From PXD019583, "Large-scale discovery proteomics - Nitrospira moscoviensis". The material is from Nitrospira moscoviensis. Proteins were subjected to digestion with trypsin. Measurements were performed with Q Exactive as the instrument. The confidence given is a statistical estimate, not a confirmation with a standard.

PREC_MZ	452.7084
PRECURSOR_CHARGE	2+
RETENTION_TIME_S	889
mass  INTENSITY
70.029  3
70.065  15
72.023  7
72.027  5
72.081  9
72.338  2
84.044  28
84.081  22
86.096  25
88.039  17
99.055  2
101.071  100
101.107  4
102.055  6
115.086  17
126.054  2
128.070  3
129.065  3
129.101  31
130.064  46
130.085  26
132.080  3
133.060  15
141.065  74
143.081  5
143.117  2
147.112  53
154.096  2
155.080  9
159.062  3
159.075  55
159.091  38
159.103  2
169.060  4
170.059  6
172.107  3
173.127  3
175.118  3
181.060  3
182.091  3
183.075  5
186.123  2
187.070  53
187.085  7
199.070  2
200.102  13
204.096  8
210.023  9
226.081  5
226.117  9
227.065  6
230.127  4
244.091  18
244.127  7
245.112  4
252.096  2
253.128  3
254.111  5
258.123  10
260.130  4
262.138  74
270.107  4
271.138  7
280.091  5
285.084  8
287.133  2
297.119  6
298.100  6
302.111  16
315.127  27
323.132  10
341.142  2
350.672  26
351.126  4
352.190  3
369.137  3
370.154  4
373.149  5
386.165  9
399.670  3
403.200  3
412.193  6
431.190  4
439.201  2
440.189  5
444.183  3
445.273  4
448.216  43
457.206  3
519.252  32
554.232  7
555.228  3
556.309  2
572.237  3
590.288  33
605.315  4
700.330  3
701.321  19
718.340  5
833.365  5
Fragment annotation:
147.112  y_1+
262.138  y_2+
448.216  y_3+
519.252  y_4+
260.130  y_4++
590.288  y_5+
718.340  y_6+
833.365  y_7+
187.070  b_2+
315.127  b_3+
386.165  b_4+
457.206  b_5+
129.101  y_1-H2O+
130.085  y_1-NH3+
244.127  y_2-H2O+
245.112  y_2-NH3+
431.190  y_3-NH3+
700.330  y_6-H2O+
701.321  y_6-NH3+
350.672  y_6-H2O++
169.060  b_2-H2O+
297.119  b_3-H2O+
298.100  b_3-NH3+
369.137  b_4-NH3+
159.075  a_2+
287.133  a_3+
115.086  int. AA-CO
143.081  int. AA
172.107  int. QA-CO
200.102  int. QA
230.127  int. AW-CO
244.091  int. DQ
258.123  int. AW
271.138  int. QAA
302.111  int. WD
373.149  int. AWD
444.183  int. AAWD
84.044  Imm-Q-NH3
84.081  Imm-K-NH3
88.039  Imm-D
101.071  Imm-Q
101.107  Imm-K
159.091  Imm-W
ID: ADQAAWDK (99%)
Modified residues: none
Molecular formula: C39H57N11O14
Theoretical neutral mass: 903.4086 Da
Matched intensity: 68%
Backbone bonds with an ion: 7 of 7
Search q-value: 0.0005
Protein: Osmotically inducible, stress-inducible membrane protein (osmC, A0A0K2GCW1)